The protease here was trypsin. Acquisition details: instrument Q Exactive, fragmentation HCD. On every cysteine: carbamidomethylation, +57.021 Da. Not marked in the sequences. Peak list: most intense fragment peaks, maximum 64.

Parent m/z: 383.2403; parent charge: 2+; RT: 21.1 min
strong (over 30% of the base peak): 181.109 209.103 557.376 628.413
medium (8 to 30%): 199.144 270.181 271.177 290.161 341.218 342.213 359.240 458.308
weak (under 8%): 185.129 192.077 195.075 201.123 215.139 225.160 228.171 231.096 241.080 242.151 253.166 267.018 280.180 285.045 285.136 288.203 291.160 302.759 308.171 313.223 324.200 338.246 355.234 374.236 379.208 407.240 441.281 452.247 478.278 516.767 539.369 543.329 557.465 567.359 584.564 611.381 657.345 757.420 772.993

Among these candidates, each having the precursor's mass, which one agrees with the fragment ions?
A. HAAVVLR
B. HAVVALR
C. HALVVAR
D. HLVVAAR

Candidate B: HAVVALR.

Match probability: 0.99
Fragment annotation:
* 181.109 = a(2)
* 185.129 = internal AL
* 199.144 = internal VV
* 209.103 = b(2)
* 270.181 = internal AVV
* 271.177 = y(2)-NH3
* 280.180 = a(3)
* 288.203 = y(2)
* 290.161 = b(3)-H2O
* 308.171 = b(3)
* 341.218 = internal AVVA
* 342.213 = y(3)-NH3
* 359.240 = y(3)
* 374.236 = precursor-H2O²⁺
* 407.240 = b(4)
* 441.281 = y(4)-NH3
* 458.308 = y(4)
* 478.278 = b(5)
* 557.376 = y(5)
* 611.381 = y(6)-NH3
* 628.413 = y(6)